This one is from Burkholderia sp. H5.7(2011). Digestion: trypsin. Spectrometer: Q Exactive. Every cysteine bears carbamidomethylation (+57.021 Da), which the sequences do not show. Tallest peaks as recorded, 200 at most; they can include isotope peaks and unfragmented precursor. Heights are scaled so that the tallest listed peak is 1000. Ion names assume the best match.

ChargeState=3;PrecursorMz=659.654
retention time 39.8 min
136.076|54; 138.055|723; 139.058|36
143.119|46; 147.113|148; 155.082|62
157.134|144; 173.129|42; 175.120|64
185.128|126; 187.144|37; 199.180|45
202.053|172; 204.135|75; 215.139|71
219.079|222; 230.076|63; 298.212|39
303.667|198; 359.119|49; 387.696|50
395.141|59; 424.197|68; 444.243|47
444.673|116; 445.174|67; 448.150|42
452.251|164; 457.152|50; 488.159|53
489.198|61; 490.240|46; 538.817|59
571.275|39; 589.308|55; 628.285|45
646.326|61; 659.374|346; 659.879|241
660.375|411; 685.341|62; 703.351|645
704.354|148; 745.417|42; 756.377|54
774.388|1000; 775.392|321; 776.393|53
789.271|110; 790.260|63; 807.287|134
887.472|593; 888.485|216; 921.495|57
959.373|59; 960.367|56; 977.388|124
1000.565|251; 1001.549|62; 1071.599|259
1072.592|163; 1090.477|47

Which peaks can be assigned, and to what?
147.113  y1
204.135  y2
452.251  y4
589.308  y5
646.326  y6
703.351  y7
774.388  y8
387.696  y8(2+)
887.472  y9
444.243  y9(2+)
1000.565  y10
1071.599  y11
219.079  b2
448.150  b4
807.287  b7
977.388  b9
1090.477  b10
685.341  y7-H2O
756.377  y8-H2O
155.082  b2-CH4SO
789.271  b7-H2O
790.260  b7-NH3
959.373  b9-H2O
157.134  internal-AL-CO
185.128  internal-AL
230.076  internal-ND
298.212  internal-ALI
359.119  internal-NDE
488.159  internal-NDEE
704.354  y7 13C
775.392  y8 13C
776.393  y8 13C2

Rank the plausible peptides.
  AM(+15.99)NDEETVALIAGGHTFGK (very high, 99%)

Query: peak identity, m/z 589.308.
What appears at m/z 589.308 is y5, namely the last 5 residues (HTFGK), charge 1+.

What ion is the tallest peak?
At m/z 774.388 the ion is y8, which denotes the last 8 residues (AGGHTFGK), charge 1+.

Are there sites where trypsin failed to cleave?
The peptide contains none.